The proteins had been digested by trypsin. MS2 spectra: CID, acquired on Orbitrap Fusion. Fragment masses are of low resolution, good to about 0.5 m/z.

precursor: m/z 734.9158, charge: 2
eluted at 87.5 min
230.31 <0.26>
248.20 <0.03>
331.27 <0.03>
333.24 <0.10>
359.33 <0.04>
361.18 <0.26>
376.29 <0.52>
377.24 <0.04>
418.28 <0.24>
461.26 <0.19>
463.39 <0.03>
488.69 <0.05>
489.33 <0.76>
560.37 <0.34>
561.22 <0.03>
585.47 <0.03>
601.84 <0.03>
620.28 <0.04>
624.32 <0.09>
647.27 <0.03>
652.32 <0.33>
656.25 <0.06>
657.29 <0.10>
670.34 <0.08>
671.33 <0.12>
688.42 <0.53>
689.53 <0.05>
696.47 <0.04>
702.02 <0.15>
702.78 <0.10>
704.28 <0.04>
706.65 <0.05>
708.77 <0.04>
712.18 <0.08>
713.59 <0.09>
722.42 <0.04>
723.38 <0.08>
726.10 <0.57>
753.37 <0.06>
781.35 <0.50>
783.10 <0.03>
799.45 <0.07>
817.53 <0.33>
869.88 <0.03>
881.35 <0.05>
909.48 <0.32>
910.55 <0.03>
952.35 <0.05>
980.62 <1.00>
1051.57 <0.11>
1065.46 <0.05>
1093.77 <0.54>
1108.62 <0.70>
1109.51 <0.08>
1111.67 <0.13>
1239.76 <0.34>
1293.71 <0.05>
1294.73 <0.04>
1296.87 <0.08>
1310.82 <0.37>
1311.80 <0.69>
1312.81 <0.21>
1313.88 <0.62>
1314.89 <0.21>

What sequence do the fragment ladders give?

For the precursor at m/z 734.9158 in charge state 2+, the neutral mass is 1467.817 Da.

In the y series, reading runs from the C-terminus and begins at water plus a proton (19.018):
y1 376.29: +357.27 = K(+229.16)
y3 560.37: +184.08 = a gap that fits A + L/I, or P + S (order open)
y4 688.42: +128.05 = Q
y5 817.53: +129.11 = E
y6 980.62: +163.09 = Y
y7 1051.57: +70.95 = A
y8 1108.62: +57.05 = G
Going from the last y ion to the whole peptide (MH+): 360.20 = M with the terminal +229.16

With a proton (1.007) as the starting point, the b ladder from the N-terminus reads:
b1 361.18: +360.17 = M with the terminal +229.16
b2 418.28: +57.10 = G
b4 652.32: +234.04 = a gap that fits A + Y, or F + S, or H + P, or M(+15.99) + S (order open)
b5 781.35: +129.03 = E
b6 909.48: +128.13 = Q
The gap from the last b ion to the whole peptide (MH+, less water) is 541.33, which corresponds to an open gap

What the steps support is [+229.1629]-MGAYEQ[gap 184.08]K[+229.1629]; they leave the rest open.

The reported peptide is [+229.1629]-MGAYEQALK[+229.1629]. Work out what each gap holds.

184.08 Da is AL, whose residues add up to 184.121.
Whole peptide: calculated 1467.816 Da, measured 1467.817.

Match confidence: 0.99
Fragment annotation: 333.24 -> a1; 359.33 -> y1-NH3; 361.18 -> b1; 376.29 -> y1; 377.24 -> y1 M+1; 418.28 -> b2; 461.26 -> a3; 489.33 -> y2 or b3; 560.37 -> y3; 561.22 -> y3 M+1; 624.32 -> a4; 652.32 -> b4; 688.42 -> y4; 689.53 -> y4 M+1; 726.10 -> p-H2O 2+; 753.37 -> a5; 781.35 -> b5; 799.45 -> y5-H2O; 817.53 -> y5; 909.48 -> b6; 910.55 -> b6 M+1; 980.62 -> y6; 1051.57 -> y7; 1108.62 -> y8; 1109.51 -> y8 M+1